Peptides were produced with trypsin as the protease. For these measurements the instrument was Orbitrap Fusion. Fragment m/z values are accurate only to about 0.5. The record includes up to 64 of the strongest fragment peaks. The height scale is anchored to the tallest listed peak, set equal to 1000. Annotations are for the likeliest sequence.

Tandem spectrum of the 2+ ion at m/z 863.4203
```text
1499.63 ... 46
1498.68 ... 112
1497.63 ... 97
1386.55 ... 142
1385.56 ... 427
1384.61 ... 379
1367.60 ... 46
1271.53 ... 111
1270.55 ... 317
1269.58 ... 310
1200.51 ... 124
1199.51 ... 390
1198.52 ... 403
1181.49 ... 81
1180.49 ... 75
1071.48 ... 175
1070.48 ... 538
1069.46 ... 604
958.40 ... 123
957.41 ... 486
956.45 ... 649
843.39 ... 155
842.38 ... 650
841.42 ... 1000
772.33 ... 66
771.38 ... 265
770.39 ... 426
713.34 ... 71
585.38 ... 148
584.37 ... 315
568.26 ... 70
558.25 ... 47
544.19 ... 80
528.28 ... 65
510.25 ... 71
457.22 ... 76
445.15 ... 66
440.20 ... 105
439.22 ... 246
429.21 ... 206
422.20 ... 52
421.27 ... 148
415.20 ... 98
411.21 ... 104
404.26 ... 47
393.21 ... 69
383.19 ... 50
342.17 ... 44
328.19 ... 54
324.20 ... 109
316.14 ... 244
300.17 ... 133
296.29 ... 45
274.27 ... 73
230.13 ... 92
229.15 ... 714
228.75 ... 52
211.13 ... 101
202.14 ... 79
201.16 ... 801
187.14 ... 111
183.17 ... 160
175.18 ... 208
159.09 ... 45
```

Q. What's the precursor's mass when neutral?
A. 1724.826 Da, i.e. (m/z − 1.00728) × 2.

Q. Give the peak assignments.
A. 175.18 -> y1 +R; 274.27 -> y2 +V; 421.27 -> y3 +F; 584.37 -> y4 +Y; 713.34 -> y5 +E; 841.42 -> y7 +AG; 956.45 -> y8 +D; 1069.46 -> y9 +L; 1198.52 -> y10 +E; 1269.58 -> y11 +A; 1384.61 -> y12 +D; 1497.63 -> y13 +I; 229.15 -> b2 +EV; 342.17 -> b3 +I; 457.22 -> b4 +D; 528.28 -> b5 +A; 404.26 -> y3-NH3; 1180.49 -> y10-H2O; 1181.49 -> y10-NH3; 1367.60 -> y12-NH3; 211.13 -> b2-H2O; 324.20 -> b3-H2O; 439.22 -> b4-H2O; 510.25 -> b5-H2O; 201.16 -> a2; 429.21 -> a4; 770.39 -> y6 or b7; 422.20 -> y3 13C; 585.38 -> y4 13C; 842.38 -> y7 13C; 957.41 -> y8 13C; 1498.68 -> y13 13C

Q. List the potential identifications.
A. EVIDAELDAGEYFVR
P(correct): 0.99
Competing matches: none close